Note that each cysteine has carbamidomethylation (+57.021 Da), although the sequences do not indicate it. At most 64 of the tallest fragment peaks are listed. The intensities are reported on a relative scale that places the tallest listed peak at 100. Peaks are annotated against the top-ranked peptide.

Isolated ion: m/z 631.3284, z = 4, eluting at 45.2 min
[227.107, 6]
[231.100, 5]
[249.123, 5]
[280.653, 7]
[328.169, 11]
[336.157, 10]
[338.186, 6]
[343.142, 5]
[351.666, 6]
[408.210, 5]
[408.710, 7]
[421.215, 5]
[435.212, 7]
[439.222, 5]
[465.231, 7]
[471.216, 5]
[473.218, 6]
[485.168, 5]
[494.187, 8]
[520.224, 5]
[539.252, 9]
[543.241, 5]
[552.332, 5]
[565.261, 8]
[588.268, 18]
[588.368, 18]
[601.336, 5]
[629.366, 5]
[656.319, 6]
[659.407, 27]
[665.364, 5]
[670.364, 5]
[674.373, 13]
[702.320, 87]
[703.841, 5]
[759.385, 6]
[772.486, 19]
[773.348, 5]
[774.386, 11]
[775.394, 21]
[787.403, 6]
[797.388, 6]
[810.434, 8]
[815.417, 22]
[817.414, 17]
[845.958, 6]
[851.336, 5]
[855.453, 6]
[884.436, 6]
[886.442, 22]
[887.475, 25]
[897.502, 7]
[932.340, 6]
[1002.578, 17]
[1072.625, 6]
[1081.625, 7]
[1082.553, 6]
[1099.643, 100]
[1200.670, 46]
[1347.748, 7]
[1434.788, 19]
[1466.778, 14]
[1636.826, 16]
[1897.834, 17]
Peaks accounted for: 249.123 (internal-FT), 336.157 (internal-SFT), 338.186 (b3), 351.666 (b6^2), 408.210 (b7^2), 435.212 (b8-NH3^2), 588.268 (b5), 588.368 (y5), 659.407 (y6), 665.364 (y12-H2O^2), 674.373 (y12^2), 702.320 (b6), 772.486 (y7), 787.403 (a7), 797.388 (b7-H2O), 810.434 (y15-NH3^2), 815.417 (b7), 886.442 (b8), 1002.578 (y9), 1081.625 (y10-H2O), 1099.643 (y10), 1200.670 (y11), 1347.748 (y12), 1434.788 (y13)
Best hit: IHSSYNLAAMSFTPTEIAAEIKK [0.99]
Mods: none | Molecular formula: C113H180N28O35S | Error: -1.6 ppm | Share of listed intensity explained: 60% | Cleavages seen: 13 of 22

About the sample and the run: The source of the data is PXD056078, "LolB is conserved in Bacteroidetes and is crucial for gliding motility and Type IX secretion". In terms of species, the sample is from Flavobacterium johnsoniae. Protease: trypsin. Which instrument? timsTOF Pro.